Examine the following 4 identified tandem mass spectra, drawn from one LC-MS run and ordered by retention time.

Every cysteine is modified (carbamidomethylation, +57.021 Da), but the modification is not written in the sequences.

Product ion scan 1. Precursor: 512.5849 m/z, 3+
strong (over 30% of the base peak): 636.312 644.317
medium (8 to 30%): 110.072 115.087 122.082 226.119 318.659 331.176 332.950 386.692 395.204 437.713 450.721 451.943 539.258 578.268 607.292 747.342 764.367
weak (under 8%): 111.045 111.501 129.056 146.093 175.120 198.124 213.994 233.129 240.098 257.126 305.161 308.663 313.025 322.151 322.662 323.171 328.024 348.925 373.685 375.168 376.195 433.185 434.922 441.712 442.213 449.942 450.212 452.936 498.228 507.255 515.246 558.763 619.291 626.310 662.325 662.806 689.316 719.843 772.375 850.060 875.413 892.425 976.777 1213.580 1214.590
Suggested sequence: PPQPSHQQPYNSR (confidence 0.99)
Marked peaks: imm(H) 110.072; y1 175.120; internal-PQ-CO 198.124; internal-PQ 226.119; internal-QQ 257.126; b3-H2O 305.161; y5^2+ 318.659; internal-PSH 322.151; b6^2+ 322.662; b3 323.171; y6-H2O^2+ 373.685; internal-PYN 375.168; y3 376.195; b7^2+ 386.692; y7-H2O^2+ 437.713; b8-H2O^2+ 441.712; b8-NH3^2+ 442.213; internal-QPSH 450.212; b8^2+ 450.721; b5 507.255; y8^2+ 515.246; y4 539.258; y9^2+ 558.763; internal-PSHQQ 578.268; y10^2+ 607.292; y5-NH3 619.291; b6-H2O 626.310; y5 636.312; b6 644.317; y11-NH3^2+ 662.806; y12^2+ 719.843; y6-NH3 747.342; y6 764.367; b7 772.375; y7-NH3 875.413; y7 892.425; y10 1213.580; y10 13C 1214.590

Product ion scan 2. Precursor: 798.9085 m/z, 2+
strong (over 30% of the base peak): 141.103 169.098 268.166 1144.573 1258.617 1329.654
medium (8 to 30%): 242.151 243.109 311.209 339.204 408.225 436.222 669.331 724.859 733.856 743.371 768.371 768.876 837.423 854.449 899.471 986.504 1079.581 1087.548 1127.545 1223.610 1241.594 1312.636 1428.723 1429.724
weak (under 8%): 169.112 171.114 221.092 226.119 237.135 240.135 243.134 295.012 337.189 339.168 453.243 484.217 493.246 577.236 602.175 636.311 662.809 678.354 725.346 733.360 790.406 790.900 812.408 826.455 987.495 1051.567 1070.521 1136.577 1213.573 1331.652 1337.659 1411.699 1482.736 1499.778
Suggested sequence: PAVANGTSRPQGSNQL (confidence 0.99)
Marked peaks: a2 141.103; b2 169.098; internal-AV 171.114; internal-PQ 226.119; y2-H2O 242.151; internal-NQ 243.109; y2-NH3 243.134; b3 268.166; a4 311.209; b4 339.204; b5-NH3 436.222; b5 453.243; internal-PQGSN 484.217; b6-NH3 493.246; b14^2+ 669.331; b15^2+ 733.360; y7 743.371; a9 826.455; b9-NH3 837.423; b9 854.449; y8 899.471; y9 986.504; y10-NH3 1070.521; y10 1087.548; y11-NH3 1127.545; b12 1136.577; y11 1144.573; b13 1223.610; y12-NH3 1241.594; y12 1258.617; y13-NH3 1312.636; y13 1329.654; b14 1337.659; y14-NH3 1411.699; y14 1428.723; y14 13C 1429.724; y15-NH3 1482.736

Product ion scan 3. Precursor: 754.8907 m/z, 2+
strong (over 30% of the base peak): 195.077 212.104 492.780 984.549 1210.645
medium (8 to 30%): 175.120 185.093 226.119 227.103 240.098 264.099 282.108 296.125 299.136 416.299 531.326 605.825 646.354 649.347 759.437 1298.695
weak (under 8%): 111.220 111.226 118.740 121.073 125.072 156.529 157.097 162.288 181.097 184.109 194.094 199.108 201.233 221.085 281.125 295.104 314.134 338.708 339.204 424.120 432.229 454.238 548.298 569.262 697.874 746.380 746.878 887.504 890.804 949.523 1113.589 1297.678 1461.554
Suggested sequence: NPSPEPQLDDIKR (confidence 0.99)
Marked peaks: internal-PS-CO 157.097; y1 175.120; a2 184.109; internal-PS 185.093; b2-H2O 194.094; b2-NH3 195.077; internal-PE-CO 199.108; b2 212.104; internal-PQ 226.119; internal-PE 227.103; b3-H2O 281.125; b3-NH3 282.108; internal-SPE-H2O 296.125; b3 299.136; internal-SPE 314.134; internal-PQL 339.204; y3 416.299; y8^2+ 492.780; y4 531.326; y9-H2O^2+ 548.298; internal-PQLDD 569.262; y10^2+ 605.825; y5 646.354; y11^2+ 649.347; y12^2+ 697.874; precursor-NH3^2+ 746.380; precursor-NH3^2+ 13C 746.878; y6 759.437; y7 887.504; y8 984.549; y9 1113.589; y10 1210.645; y11 1297.678

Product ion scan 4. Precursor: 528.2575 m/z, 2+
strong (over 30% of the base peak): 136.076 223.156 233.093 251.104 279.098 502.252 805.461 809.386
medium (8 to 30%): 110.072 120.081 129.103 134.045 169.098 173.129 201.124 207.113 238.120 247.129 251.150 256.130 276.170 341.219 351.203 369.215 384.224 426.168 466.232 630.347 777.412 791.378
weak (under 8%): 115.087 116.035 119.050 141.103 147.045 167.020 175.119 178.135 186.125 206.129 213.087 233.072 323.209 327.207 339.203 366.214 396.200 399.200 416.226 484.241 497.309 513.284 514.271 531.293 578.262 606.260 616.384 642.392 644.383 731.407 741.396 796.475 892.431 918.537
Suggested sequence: YDFKPASID (confidence 0.99)
Marked peaks: y1-H2O 116.035; imm(F) 120.081; y1 134.045; imm(Y) 136.076; internal-PA-CO 141.103; internal-PA 169.098; internal-SI-CO 173.129; internal-SI 201.124; internal-PAS-H2O 238.120; y2 247.129; a2 251.104; internal-PAS 256.130; internal-FK 276.170; b2 279.098; internal-PASI 369.215; internal-KPAS 384.224; b3 426.168; y5-H2O 484.241; y5 502.252; y6 630.347; y7 777.412; b7-H2O 791.378; b7 809.386

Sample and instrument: Species: Homo sapiens. Method used for fragmentation: HCD.